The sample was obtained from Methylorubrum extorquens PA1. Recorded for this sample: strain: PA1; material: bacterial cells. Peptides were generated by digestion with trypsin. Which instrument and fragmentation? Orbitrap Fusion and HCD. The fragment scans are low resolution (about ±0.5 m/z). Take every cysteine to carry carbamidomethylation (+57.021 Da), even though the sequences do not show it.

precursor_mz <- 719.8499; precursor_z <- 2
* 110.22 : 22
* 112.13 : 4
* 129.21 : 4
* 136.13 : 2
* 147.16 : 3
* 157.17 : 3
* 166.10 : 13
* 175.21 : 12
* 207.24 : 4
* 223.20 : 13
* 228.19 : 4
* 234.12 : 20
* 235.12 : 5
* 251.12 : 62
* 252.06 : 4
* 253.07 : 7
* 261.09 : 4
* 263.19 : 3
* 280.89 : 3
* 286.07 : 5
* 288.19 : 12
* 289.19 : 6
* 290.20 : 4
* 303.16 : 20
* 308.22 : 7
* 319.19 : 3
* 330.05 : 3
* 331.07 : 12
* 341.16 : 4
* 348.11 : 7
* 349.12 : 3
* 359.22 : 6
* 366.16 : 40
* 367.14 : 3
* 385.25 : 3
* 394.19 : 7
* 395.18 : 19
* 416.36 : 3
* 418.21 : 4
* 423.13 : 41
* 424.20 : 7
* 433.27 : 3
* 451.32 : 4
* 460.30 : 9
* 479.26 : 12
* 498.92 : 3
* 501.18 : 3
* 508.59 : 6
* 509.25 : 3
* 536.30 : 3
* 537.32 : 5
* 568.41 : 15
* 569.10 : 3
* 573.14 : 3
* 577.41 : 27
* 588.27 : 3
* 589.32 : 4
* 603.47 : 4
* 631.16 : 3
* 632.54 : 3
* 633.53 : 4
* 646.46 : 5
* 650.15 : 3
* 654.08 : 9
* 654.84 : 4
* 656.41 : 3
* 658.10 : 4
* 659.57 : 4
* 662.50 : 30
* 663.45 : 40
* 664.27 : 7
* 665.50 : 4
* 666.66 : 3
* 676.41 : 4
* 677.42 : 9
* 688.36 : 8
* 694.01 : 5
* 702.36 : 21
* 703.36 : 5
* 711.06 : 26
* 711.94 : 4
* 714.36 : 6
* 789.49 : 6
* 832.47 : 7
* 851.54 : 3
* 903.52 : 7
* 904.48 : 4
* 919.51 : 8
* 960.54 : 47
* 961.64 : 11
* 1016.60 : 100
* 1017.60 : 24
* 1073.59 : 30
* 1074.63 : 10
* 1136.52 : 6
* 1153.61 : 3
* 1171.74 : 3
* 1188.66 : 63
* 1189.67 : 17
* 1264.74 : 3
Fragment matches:
110.22 → imm(H)
157.17 → y_1-H2O
175.21 → y_1
228.19 → y_2-H2O
303.16 → y_3
395.18 → a_4
418.21 → y_4
423.13 → b_4
424.20 → b_4 isotope
460.30 → y_9^2+
568.41 → y_11-H2O^2+
577.41 → y_11^2+
589.32 → b_6-H2O
646.46 → y_6
662.50 → y_13^2+
676.41 → b_7-H2O
711.06 → parent-H2O^2+
832.47 → y_8
919.51 → y_9
1016.60 → y_10
1017.60 → y_10 isotope
1153.61 → y_11
1264.74 → b_13
Sequence: DGIHPSSVVEDGAR (secure, 99%)
Chemical formula: C59H95N19O23
Theoretical neutral mass: 1437.6848 Da
Bond coverage: 9 of 13
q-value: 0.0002
Precursor neutral mass: 1437.685 Da
Residues whose order the peaks leave open: G2-I3, S7-V8, V9-E10, G12-A13